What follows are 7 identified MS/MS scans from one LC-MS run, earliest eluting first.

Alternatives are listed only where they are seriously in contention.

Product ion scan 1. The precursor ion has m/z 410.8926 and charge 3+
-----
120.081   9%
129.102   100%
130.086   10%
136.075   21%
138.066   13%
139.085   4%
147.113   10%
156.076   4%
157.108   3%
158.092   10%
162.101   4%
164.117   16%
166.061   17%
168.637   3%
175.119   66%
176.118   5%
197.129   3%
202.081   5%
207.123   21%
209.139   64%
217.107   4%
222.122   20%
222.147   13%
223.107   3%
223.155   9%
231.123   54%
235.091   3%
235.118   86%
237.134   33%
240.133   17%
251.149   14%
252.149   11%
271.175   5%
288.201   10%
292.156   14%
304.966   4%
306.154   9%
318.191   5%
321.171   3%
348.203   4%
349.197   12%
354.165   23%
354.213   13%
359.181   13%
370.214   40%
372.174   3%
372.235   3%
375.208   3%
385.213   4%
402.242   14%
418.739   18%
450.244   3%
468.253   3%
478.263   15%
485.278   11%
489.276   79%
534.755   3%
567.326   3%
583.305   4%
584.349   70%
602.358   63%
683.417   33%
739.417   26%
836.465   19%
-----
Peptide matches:
1. EKHPHLSNLR [99%]
Assigned peaks:
-----
120.081   9% = ?
129.102   100% = ?
130.086   10% = ?
136.075   21% = ?
138.066   13% = ?
139.085   4% = ?
147.113   10% = ?
156.076   4% = ?
157.108   3% = y1-H2O
158.092   10% = y1-NH3
162.101   4% = ?
164.117   16% = ?
166.061   17% = ?
168.637   3% = ?
175.119   66% = y1
176.118   5% = ?
197.129   3% = ?
202.081   5% = ?
207.123   21% = ?
209.139   64% = ?
217.107   4% = ?
222.122   20% = ?
222.147   13% = ?
223.107   3% = ?
223.155   9% = ?
231.123   54% = ?
235.091   3% = ?
235.118   86% = ?
237.134   33% = ?
240.133   17% = b2-H2O
251.149   14% = ?
252.149   11% = ?
271.175   5% = y2-NH3
288.201   10% = y2
292.156   14% = ?
304.966   4% = ?
306.154   9% = b5-H2O²⁺
318.191   5% = ?
321.171   3% = ?
348.203   4% = int(PHL)
349.197   12% = ?
354.165   23% = ?
354.213   13% = ?
359.181   13% = ?
370.214   40% = y6²⁺
372.174   3% = int(HPH)
372.235   3% = ?
375.208   3% = ?
385.213   4% = y3-NH3
402.242   14% = y3
418.739   18% = y7²⁺
450.244   3% = ?
468.253   3% = ?
478.263   15% = y8-H2O²⁺
485.278   11% = ?
489.276   79% = y4
534.755   3% = ?
567.326   3% = ?
583.305   4% = ?
584.349   70% = y5-H2O
602.358   63% = y5
683.417   33% = ?
739.417   26% = y6
836.465   19% = y7
-----

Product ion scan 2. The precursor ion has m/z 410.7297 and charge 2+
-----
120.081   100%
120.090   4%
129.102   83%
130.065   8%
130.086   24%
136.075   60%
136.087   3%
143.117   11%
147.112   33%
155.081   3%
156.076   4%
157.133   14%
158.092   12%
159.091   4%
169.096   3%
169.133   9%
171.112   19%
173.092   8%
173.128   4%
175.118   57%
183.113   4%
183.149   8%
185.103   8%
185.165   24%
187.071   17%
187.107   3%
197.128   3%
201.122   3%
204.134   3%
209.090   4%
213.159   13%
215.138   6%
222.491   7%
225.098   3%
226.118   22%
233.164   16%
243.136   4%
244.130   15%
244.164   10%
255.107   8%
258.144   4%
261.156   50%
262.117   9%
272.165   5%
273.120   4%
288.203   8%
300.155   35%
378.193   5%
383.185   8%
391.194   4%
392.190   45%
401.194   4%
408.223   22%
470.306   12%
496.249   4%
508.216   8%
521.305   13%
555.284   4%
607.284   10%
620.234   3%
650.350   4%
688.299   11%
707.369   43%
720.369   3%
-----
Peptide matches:
1. IGELFNK [99%]
Assigned peaks:
-----
120.081   100% = F immonium
120.090   4% = ?
129.102   83% = y1-H2O
130.065   8% = ?
130.086   24% = y1-NH3
136.075   60% = ?
136.087   3% = ?
143.117   11% = a2
147.112   33% = y1
155.081   3% = ?
156.076   4% = ?
157.133   14% = ?
158.092   12% = ?
159.091   4% = ?
169.096   3% = ?
169.133   9% = ?
171.112   19% = b2
173.092   8% = ?
173.128   4% = ?
175.118   57% = ?
183.113   4% = ?
183.149   8% = ?
185.103   8% = ?
185.165   24% = ?
187.071   17% = ?
187.107   3% = ?
197.128   3% = ?
201.122   3% = ?
204.134   3% = ?
209.090   4% = ?
213.159   13% = ?
215.138   6% = ?
222.491   7% = ?
225.098   3% = ?
226.118   22% = ?
233.164   16% = ?
243.136   4% = ?
244.130   15% = y2-NH3
244.164   10% = ?
255.107   8% = ?
258.144   4% = ?
261.156   50% = y2
262.117   9% = ?
272.165   5% = ?
273.120   4% = ?
288.203   8% = ?
300.155   35% = b3
378.193   5% = ?
383.185   8% = ?
391.194   4% = y3-NH3
392.190   45% = ?
401.194   4% = ?
408.223   22% = y3
470.306   12% = ?
496.249   4% = ?
508.216   8% = ?
521.305   13% = y4
555.284   4% = ?
607.284   10% = ?
620.234   3% = ?
650.350   4% = y5
688.299   11% = ?
707.369   43% = y6
720.369   3% = ?
-----

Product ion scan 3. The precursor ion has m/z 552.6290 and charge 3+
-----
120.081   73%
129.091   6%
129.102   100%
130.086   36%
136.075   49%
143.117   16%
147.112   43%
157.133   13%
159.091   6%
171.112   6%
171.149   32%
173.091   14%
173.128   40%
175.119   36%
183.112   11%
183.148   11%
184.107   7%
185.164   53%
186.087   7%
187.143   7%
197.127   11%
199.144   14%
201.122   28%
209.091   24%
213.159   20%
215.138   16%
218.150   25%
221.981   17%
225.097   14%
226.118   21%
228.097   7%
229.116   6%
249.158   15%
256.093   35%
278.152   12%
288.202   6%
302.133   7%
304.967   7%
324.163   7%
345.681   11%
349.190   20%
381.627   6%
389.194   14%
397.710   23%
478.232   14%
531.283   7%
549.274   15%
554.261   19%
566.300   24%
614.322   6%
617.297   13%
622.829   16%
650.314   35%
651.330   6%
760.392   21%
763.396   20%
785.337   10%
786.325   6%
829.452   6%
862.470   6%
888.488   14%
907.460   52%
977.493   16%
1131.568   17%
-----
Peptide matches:
1. NKVSHIDVITAEMAK [99%]
Assigned peaks:
-----
120.081   73% = ?
129.091   6% = ?
129.102   100% = y1-H2O
130.086   36% = y1-NH3
136.075   49% = ?
143.117   16% = ?
147.112   43% = y1
157.133   13% = ?
159.091   6% = ?
171.112   6% = ?
171.149   32% = ?
173.091   14% = ?
173.128   40% = ?
175.119   36% = ?
183.112   11% = ?
183.148   11% = ?
184.107   7% = ?
185.164   53% = ?
186.087   7% = ?
187.143   7% = ?
197.127   11% = ?
199.144   14% = ?
201.122   28% = y2-NH3
209.091   24% = ?
213.159   20% = ?
215.138   16% = ?
218.150   25% = y2
221.981   17% = ?
225.097   14% = ?
226.118   21% = b2-NH3
228.097   7% = ?
229.116   6% = ?
249.158   15% = ?
256.093   35% = ?
278.152   12% = ?
288.202   6% = ?
302.133   7% = int(TAE)
304.967   7% = ?
324.163   7% = int(VSH)
345.681   11% = ?
349.190   20% = y3
381.627   6% = ?
389.194   14% = b7-NH3²⁺
397.710   23% = b7²⁺
478.232   14% = y4
531.283   7% = ?
549.274   15% = y5
554.261   19% = ?
566.300   24% = b5
614.322   6% = y11²⁺
617.297   13% = ?
622.829   16% = ?
650.314   35% = y6
651.330   6% = ?
760.392   21% = ?
763.396   20% = y7
785.337   10% = ?
786.325   6% = ?
829.452   6% = ?
862.470   6% = y8
888.488   14% = ?
907.460   52% = ?
977.493   16% = y9
1131.568   17% = ?
-----

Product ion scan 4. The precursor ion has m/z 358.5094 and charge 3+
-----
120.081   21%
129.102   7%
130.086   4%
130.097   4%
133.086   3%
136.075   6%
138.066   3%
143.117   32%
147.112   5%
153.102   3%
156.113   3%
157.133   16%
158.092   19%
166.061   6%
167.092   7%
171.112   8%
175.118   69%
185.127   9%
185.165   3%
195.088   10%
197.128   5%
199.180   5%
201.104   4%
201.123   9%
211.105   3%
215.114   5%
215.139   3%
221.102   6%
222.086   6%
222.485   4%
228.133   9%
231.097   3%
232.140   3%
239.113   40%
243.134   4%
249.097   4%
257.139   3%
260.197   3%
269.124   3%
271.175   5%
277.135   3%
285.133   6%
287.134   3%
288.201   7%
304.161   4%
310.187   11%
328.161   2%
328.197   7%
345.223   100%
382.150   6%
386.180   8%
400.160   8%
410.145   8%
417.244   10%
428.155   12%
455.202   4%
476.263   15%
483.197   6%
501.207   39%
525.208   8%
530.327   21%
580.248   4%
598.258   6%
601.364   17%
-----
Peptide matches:
1. THFDPMGIR [99%]
Assigned peaks:
-----
120.081   21% = F immonium
129.102   7% = ?
130.086   4% = ?
130.097   4% = ?
133.086   3% = ?
136.075   6% = ?
138.066   3% = ?
143.117   32% = int(GI-CO)
147.112   5% = ?
153.102   3% = ?
156.113   3% = ?
157.133   16% = ?
158.092   19% = y1-NH3
166.061   6% = ?
167.092   7% = ?
171.112   8% = int(GI)
175.118   69% = y1
185.127   9% = ?
185.165   3% = ?
195.088   10% = ?
197.128   5% = ?
199.180   5% = ?
201.104   4% = ?
201.123   9% = ?
211.105   3% = ?
215.114   5% = ?
215.139   3% = ?
221.102   6% = b2-H2O
222.086   6% = ?
222.485   4% = ?
228.133   9% = ?
231.097   3% = ?
232.140   3% = ?
239.113   40% = b2
243.134   4% = ?
249.097   4% = ?
257.139   3% = int(HF-CO)
260.197   3% = ?
269.124   3% = ?
271.175   5% = y2-NH3
277.135   3% = ?
285.133   6% = int(HF)
287.134   3% = ?
288.201   7% = y2
304.161   4% = ?
310.187   11% = ?
328.161   2% = ?
328.197   7% = y3-NH3
345.223   100% = y3
382.150   6% = ?
386.180   8% = b3
400.160   8% = int(HFD)
410.145   8% = ?
417.244   10% = ?
428.155   12% = ?
455.202   4% = ?
476.263   15% = y4
483.197   6% = b4-H2O
501.207   39% = b4
525.208   8% = ?
530.327   21% = ?
580.248   4% = b5-H2O
598.258   6% = b5
601.364   17% = ?
-----

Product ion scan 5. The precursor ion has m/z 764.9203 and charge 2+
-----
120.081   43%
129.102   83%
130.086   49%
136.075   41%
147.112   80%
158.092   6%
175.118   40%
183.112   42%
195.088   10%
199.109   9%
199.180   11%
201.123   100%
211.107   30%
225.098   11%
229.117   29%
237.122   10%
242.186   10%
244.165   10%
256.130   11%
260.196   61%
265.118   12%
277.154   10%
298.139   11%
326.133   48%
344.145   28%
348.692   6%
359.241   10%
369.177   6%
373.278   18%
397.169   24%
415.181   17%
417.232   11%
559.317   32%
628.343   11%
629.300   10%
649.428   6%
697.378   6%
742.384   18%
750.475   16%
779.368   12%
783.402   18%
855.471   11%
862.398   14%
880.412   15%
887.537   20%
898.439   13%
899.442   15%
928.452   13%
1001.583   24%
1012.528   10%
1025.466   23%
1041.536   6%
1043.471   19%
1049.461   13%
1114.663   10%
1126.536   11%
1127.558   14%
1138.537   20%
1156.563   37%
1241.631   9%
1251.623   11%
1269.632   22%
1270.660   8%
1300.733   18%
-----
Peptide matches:
1. EVDALNHTYLLLK [99%]
Assigned peaks:
-----
120.081   43% = ?
129.102   83% = y1-H2O
130.086   49% = y1-NH3
136.075   41% = Y immonium
147.112   80% = y1
158.092   6% = ?
175.118   40% = ?
183.112   42% = ?
195.088   10% = ?
199.109   9% = ?
199.180   11% = ?
201.123   100% = a2
211.107   30% = b2-H2O
225.098   11% = ?
229.117   29% = b2
237.122   10% = int(TY-CO)
242.186   10% = y2-H2O
244.165   10% = ?
256.130   11% = ?
260.196   61% = y2
265.118   12% = int(TY)
277.154   10% = int(YL)
298.139   11% = ?
326.133   48% = b3-H2O
344.145   28% = b3
348.692   6% = ?
359.241   10% = ?
369.177   6% = ?
373.278   18% = y3
397.169   24% = b4-H2O
415.181   17% = b4
417.232   11% = ?
559.317   32% = ?
628.343   11% = ?
629.300   10% = ?
649.428   6% = y5
697.378   6% = ?
742.384   18% = ?
750.475   16% = y6
779.368   12% = b7
783.402   18% = ?
855.471   11% = ?
862.398   14% = b8-H2O
880.412   15% = b8
887.537   20% = y7
898.439   13% = ?
899.442   15% = ?
928.452   13% = ?
1001.583   24% = y8
1012.528   10% = ?
1025.466   23% = b9-H2O
1041.536   6% = ?
1043.471   19% = b9
1049.461   13% = ?
1114.663   10% = y9
1126.536   11% = ?
1127.558   14% = ?
1138.537   20% = b10-H2O
1156.563   37% = b10
1241.631   9% = ?
1251.623   11% = b11-H2O
1269.632   22% = b11
1270.660   8% = ?
1300.733   18% = y11
-----

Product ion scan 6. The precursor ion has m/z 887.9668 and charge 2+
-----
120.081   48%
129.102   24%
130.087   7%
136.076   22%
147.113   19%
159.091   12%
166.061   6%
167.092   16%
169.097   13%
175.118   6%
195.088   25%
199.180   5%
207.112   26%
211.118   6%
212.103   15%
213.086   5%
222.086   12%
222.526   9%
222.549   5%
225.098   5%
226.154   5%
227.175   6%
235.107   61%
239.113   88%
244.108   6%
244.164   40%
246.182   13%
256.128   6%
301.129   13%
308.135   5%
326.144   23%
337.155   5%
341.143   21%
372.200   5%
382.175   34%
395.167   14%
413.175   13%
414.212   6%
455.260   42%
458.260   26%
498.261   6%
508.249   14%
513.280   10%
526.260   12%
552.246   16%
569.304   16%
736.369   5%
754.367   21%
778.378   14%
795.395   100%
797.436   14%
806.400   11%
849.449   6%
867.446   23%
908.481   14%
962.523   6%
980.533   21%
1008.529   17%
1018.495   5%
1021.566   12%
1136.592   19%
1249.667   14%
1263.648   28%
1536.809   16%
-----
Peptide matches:
1. THSSLLDLIPENPNPK [99%]
Assigned peaks:
-----
120.081   48% = ?
129.102   24% = y1-H2O
130.087   7% = y1-NH3
136.076   22% = ?
147.113   19% = y1
159.091   12% = ?
166.061   6% = ?
167.092   16% = ?
169.097   13% = ?
175.118   6% = ?
195.088   25% = ?
199.180   5% = int(LL-CO)
207.112   26% = ?
211.118   6% = a2
212.103   15% = int(NP)
213.086   5% = ?
222.086   12% = ?
222.526   9% = ?
222.549   5% = ?
225.098   5% = int(HS)
226.154   5% = y2-H2O
227.175   6% = int(LL)
235.107   61% = ?
239.113   88% = b2
244.108   6% = ?
244.164   40% = y2
246.182   13% = ?
256.128   6% = ?
301.129   13% = ?
308.135   5% = b3-H2O
326.144   23% = b3
337.155   5% = ?
341.143   21% = int(PEN)
372.200   5% = ?
382.175   34% = ?
395.167   14% = b4-H2O
413.175   13% = b4
414.212   6% = ?
455.260   42% = y4
458.260   26% = ?
498.261   6% = a5
508.249   14% = b5-H2O
513.280   10% = ?
526.260   12% = b5
552.246   16% = ?
569.304   16% = y5
736.369   5% = b7-H2O
754.367   21% = b7
778.378   14% = y7-NH3
795.395   100% = y7
797.436   14% = ?
806.400   11% = b15-NH3²⁺
849.449   6% = b8-H2O
867.446   23% = b8
908.481   14% = y8
962.523   6% = b9-H2O
980.533   21% = b9
1008.529   17% = ?
1018.495   5% = ?
1021.566   12% = y9
1136.592   19% = y10
1249.667   14% = y11
1263.648   28% = ?
1536.809   16% = y14
-----

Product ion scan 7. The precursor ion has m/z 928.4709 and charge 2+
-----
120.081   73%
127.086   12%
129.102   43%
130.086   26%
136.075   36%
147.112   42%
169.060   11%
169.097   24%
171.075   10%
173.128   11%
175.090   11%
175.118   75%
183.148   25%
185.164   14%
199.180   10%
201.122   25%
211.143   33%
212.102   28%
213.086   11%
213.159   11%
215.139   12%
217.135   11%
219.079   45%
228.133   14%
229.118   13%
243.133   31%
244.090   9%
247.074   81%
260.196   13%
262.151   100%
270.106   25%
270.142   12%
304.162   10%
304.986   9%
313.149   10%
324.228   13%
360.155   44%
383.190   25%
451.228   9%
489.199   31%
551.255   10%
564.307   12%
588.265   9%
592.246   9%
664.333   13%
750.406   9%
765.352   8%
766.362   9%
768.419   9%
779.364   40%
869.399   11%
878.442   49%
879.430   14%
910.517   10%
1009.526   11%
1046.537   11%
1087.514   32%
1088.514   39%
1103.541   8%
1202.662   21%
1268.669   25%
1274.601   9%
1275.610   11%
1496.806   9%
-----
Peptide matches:
1. DMIEVETQFKDFLLK [90%]
Assigned peaks:
-----
120.081   73% = F immonium
127.086   12% = ?
129.102   43% = y1-H2O
130.086   26% = y1-NH3
136.075   36% = ?
147.112   42% = y1
169.060   11% = ?
169.097   24% = ?
171.075   10% = ?
173.128   11% = ?
175.090   11% = ?
175.118   75% = ?
183.148   25% = ?
185.164   14% = ?
199.180   10% = ?
201.122   25% = ?
211.143   33% = ?
212.102   28% = ?
213.086   11% = ?
213.159   11% = ?
215.139   12% = ?
217.135   11% = ?
219.079   45% = a2
228.133   14% = ?
229.118   13% = ?
243.133   31% = ?
244.090   9% = ?
247.074   81% = b2
260.196   13% = y2
262.151   100% = ?
270.106   25% = ?
270.142   12% = ?
304.162   10% = ?
304.986   9% = ?
313.149   10% = ?
324.228   13% = ?
360.155   44% = b3
383.190   25% = ?
451.228   9% = ?
489.199   31% = b4
551.255   10% = ?
564.307   12% = ?
588.265   9% = b5
592.246   9% = ?
664.333   13% = ?
750.406   9% = ?
765.352   8% = ?
766.362   9% = ?
768.419   9% = ?
779.364   40% = ?
869.399   11% = ?
878.442   49% = ?
879.430   14% = ?
910.517   10% = ?
1009.526   11% = ?
1046.537   11% = ?
1087.514   32% = ?
1088.514   39% = ?
1103.541   8% = ?
1202.662   21% = ?
1268.669   25% = y10
1274.601   9% = ?
1275.610   11% = ?
1496.806   9% = y12
-----

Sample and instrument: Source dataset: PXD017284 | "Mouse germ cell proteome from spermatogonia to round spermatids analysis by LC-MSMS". Organism of origin: Mus musculus. Sample details: material: male germ cells; fraction: fraction 3. Protease for the digest: trypsin. The instrument was Q Exactive HF, and the fragmentation method was HCD.